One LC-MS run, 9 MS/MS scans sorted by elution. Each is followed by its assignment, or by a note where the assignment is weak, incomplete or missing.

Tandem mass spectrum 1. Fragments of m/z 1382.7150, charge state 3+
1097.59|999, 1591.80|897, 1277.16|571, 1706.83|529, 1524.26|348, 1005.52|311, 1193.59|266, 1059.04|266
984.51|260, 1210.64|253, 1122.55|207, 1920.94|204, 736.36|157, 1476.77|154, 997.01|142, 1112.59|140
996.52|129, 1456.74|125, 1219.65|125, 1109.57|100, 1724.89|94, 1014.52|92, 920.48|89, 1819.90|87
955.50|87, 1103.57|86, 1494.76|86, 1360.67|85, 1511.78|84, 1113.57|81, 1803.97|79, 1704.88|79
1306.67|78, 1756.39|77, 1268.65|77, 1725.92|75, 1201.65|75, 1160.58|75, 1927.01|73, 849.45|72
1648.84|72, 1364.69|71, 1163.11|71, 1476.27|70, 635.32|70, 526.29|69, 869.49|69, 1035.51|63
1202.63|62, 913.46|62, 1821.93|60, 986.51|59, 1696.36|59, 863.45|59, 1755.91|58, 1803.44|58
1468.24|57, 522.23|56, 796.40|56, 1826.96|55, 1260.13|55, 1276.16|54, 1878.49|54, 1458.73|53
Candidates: none found

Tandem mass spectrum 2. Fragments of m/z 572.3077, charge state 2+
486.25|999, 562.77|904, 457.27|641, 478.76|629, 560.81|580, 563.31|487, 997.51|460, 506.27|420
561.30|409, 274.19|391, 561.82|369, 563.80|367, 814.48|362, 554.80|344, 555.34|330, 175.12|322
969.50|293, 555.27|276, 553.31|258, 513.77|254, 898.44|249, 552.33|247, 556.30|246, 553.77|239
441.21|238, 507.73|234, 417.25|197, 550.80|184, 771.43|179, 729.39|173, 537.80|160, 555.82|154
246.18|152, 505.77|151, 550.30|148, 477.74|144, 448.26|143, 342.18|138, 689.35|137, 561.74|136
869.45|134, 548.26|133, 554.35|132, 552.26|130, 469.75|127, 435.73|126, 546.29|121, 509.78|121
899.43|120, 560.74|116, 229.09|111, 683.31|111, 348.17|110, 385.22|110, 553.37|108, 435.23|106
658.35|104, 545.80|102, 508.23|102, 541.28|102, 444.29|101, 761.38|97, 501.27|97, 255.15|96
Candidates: no confident match

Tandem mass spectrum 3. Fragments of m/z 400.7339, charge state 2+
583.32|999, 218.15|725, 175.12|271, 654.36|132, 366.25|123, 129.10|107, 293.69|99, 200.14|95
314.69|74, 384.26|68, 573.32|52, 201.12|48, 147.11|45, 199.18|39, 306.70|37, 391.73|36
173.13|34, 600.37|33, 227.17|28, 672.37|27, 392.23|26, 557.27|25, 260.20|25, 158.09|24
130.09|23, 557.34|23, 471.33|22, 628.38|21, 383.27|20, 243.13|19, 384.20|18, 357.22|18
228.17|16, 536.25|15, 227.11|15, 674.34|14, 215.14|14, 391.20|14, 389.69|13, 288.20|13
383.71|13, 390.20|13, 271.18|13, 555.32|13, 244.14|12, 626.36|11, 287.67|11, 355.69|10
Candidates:
- SRLPEAK - 55%
- anything else - 45%
Annotation:
b5 583.32
y2 218.15
b6 654.36
y1-H2O 129.10
y2-H2O 200.14
y2-NH3 201.12
y1 147.11
p-H2O++ 391.73
y1-NH3 130.09
b3 357.22
b2-NH3 227.11
a5 555.32
b2 244.14
a6 626.36

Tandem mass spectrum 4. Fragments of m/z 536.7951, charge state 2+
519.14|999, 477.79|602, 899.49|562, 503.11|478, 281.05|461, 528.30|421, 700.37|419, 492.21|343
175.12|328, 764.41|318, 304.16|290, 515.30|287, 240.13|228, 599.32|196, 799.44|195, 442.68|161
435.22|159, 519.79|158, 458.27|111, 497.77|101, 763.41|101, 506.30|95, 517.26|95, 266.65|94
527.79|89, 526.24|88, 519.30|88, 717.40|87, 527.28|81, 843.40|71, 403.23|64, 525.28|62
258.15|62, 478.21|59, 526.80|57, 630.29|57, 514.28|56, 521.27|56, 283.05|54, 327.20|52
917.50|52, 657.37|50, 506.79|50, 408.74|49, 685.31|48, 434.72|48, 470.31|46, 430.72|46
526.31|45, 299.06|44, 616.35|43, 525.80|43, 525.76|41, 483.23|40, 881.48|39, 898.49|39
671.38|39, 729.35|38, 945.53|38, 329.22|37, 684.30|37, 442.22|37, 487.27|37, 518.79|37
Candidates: unidentified

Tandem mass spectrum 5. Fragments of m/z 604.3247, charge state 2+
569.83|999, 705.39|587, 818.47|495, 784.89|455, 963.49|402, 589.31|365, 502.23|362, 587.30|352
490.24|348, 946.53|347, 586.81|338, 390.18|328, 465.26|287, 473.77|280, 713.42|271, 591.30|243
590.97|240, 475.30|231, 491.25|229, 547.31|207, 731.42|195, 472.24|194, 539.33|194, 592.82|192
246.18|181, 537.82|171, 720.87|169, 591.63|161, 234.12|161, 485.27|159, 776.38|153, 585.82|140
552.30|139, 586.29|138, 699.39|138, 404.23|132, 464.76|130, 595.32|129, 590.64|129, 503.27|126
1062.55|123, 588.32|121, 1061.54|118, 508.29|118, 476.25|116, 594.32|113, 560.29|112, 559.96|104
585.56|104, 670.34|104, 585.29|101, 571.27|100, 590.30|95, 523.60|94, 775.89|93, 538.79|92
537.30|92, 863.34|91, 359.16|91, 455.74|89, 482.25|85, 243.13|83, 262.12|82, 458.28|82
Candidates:
- NFQLTETARK - 95%
Mass error: -0.7 ppm
Annotation:
y6 705.39
y7 818.47
y8 946.53
b3 390.18
y8-NH3++ 465.26
y8++ 473.77
y4 475.30
y9++ 547.31
int. QLTE 472.24
a2 234.12
b5-H2O 586.29
y8-H2O++ 464.76
p-H2O++ 595.32
b9 iso1 1062.55
b9 1061.54
y9-NH3++ 538.79
b2 262.12
y4-NH3 458.28

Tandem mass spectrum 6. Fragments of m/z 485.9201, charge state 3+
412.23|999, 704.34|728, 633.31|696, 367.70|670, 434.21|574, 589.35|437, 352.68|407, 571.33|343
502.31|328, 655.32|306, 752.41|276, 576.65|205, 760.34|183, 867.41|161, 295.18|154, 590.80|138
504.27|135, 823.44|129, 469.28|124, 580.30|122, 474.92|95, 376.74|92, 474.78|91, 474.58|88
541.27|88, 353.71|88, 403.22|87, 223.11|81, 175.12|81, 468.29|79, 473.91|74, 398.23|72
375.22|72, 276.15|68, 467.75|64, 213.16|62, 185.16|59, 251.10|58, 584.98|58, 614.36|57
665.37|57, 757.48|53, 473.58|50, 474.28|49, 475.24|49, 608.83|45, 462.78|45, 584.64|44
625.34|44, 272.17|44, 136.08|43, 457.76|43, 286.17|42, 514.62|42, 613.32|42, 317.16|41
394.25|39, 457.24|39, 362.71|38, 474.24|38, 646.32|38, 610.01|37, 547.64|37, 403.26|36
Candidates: no peptide assigned

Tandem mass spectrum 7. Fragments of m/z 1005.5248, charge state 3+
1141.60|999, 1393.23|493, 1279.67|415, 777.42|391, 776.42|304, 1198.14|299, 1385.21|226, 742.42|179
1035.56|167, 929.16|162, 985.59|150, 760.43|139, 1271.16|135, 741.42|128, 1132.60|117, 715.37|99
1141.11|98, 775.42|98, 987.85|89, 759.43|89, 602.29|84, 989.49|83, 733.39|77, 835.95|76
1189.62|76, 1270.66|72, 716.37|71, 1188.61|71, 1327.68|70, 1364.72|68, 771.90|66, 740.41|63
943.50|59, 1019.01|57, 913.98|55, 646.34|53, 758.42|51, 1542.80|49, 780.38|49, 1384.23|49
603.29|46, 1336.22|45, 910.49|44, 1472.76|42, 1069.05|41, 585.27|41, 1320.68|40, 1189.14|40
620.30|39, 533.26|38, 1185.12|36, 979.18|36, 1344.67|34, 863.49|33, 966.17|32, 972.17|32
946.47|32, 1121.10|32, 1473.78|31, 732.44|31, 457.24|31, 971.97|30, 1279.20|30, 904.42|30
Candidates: unidentified

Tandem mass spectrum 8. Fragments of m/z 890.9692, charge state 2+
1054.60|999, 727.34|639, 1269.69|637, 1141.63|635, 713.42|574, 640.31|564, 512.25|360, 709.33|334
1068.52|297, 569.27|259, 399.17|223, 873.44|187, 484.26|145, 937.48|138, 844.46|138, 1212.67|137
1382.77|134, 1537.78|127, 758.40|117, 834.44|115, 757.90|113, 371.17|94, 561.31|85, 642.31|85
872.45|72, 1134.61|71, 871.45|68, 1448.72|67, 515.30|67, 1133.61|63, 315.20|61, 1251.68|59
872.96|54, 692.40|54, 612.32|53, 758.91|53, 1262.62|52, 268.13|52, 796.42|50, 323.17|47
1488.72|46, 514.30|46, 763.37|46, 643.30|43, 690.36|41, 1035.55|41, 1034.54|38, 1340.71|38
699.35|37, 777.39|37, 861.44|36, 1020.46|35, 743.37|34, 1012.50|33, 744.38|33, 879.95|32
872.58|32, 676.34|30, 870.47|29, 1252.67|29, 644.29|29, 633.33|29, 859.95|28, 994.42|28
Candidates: unassigned

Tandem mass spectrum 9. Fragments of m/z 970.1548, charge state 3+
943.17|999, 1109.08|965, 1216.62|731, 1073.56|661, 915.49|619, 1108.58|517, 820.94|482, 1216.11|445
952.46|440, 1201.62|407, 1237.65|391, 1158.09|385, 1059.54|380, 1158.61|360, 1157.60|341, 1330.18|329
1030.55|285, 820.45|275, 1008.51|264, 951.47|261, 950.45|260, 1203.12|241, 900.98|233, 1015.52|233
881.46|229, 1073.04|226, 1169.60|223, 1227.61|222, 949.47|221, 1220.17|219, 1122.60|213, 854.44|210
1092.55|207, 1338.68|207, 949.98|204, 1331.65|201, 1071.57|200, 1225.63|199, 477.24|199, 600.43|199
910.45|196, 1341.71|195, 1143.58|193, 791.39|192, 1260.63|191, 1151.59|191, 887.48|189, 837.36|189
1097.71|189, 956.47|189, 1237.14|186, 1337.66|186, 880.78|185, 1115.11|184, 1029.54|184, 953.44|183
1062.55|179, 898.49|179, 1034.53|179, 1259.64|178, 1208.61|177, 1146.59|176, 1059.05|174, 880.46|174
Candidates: none found

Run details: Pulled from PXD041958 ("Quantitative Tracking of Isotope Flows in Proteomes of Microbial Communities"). Conditions of this sample: organism: acid mine drainage microbial community; material: biofilm; time: time point 0; setting: laboratory bioreactor, 40 °C, aerobic. Proteolysis was carried out with trypsin. Acquired on LTQ Orbitrap Velos with CID.